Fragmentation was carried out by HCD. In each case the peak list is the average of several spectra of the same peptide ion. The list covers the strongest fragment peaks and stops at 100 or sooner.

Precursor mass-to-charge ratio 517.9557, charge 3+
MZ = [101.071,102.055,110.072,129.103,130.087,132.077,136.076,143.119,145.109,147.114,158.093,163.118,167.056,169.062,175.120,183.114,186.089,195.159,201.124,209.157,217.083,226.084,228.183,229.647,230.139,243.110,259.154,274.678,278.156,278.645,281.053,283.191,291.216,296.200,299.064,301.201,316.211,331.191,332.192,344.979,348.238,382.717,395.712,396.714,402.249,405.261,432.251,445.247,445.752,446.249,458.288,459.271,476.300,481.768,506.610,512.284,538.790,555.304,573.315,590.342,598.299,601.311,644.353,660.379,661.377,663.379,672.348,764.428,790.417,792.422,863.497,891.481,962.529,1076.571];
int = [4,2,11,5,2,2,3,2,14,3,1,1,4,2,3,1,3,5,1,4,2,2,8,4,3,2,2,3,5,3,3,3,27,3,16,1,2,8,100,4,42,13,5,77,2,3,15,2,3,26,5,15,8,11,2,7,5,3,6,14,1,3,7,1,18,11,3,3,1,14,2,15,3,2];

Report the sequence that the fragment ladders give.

The neutral mass of the precursor (m/z 517.9557, 3+) is 1550.845 Da.

In the y series, reading runs from the C-terminus and begins at water plus a proton (19.018):
y1 291.216: +272.198 = K(+144.10)
y2 348.238: +57.022 = G
y3 476.300: +128.062 = Q
y4 590.342: +114.042 = N
y5 661.377: +71.035 = A
Remaining mass between the last y ion and MH+: 890.48 = a gap, left open

Reading the b ions from the N-terminus, with a proton (1.007) as the start:
b? 663.379: +662.372 = a gap, left open
b? 792.422: +129.043 = E
b? 962.529: +170.107 = a gap that fits A + V, or G + L/I (order open)
b? 1076.571: +114.042 = N
Delta (MH+ - H2O - last b): 457.27 = a gap, left open

From b 792.422, y 661.377 and the neutral mass: 99.06 = V

Combined: [662.372]EVANQGK[+144.1021]. These steps give only the mass of each gap.

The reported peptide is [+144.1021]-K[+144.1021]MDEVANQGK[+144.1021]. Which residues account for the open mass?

662.372: [+144.1021]-K[+144.1021]MD, 662.367 by calculation
Whole peptide: calculated 1550.845 Da, measured 1550.845.

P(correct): 99%
Fragment annotation:
b3 2+: 332.192
b4 2+: 396.714
y2: 348.238
y1: 291.216
b5 2+: 446.249
y5: 661.377
y3-NH3: 459.271
b4: 792.422
whole tag: 145.109
y4: 590.342
b6 2+: 481.768
b3: 663.379
y3: 476.300
y5 2+: 331.191
y5-NH3: 644.353
parent-NH3 3+: 512.284
y4-NH3: 573.315
b7 2+: 538.790
y3-H2O: 458.288
imm(Q): 101.071
b1 2+: 209.157
y3-NH3 2+: 230.139
int(AN): 186.089
b6: 962.529
b2 2+: 274.678
a4: 764.428
int(NQ): 243.110
imm(E): 102.055
y7 2+: 445.247
b7: 1076.571
int(AN-CO): 158.093